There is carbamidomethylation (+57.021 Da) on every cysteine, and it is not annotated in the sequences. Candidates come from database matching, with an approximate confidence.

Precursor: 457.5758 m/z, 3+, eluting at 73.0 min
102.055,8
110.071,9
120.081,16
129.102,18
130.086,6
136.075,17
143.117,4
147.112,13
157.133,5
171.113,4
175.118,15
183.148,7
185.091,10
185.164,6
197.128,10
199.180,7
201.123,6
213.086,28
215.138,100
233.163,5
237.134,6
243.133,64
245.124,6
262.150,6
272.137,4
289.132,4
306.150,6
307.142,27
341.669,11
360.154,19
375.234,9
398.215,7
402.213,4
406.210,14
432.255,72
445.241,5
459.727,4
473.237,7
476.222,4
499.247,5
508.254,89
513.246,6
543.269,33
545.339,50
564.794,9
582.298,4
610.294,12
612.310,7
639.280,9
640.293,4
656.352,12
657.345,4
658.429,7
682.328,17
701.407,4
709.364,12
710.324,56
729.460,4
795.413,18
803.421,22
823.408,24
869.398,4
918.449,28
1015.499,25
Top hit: IELPDFIHVCK (high)
PTMs: only the fixed ones | Elemental formula: C63H99N15O17S | Calculated mass: 1369.7064 Da | Precursor error: -0.6 ppm | Bonds covered: 9 of 10 | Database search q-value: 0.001 | Organism: Nasonia vitripennis | Observed mass: 1369.706 Da | Termini: one end was not made by the enzyme
Ions assigned: a2 (215.14); y8^2+ (508.25); b2 (243.13); y4 (543.27); internal-PD (213.09); y7 (918.45); y2 (307.14); y8 (1015.50); y6 (803.42); internal-PDF (360.15); y1-18 (129.10); Imm-F (120.08); y3 (406.21); y1 (147.11); y5 (656.35); internal-PDFIH (610.29); internal-PDFIHV (709.36); internal-PD-28 (185.09); y9^2+ (564.79); Imm-H (110.07); Imm-E (102.06); internal-FIH (398.22); internal-LPDF (473.24); y1-17 (130.09); internal-DFIH (513.25); internal-HV (237.13); y8-18^2+ (499.25); y7^2+ (459.73); y4^2+ (272.14); y6^2+ (402.21); y2-18 (289.13)

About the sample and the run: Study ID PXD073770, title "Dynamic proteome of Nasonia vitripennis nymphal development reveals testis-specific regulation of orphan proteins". The sample is from Nasonia vitripennis. The digestion used trypsin. The peptides were measured on Q Exactive HF.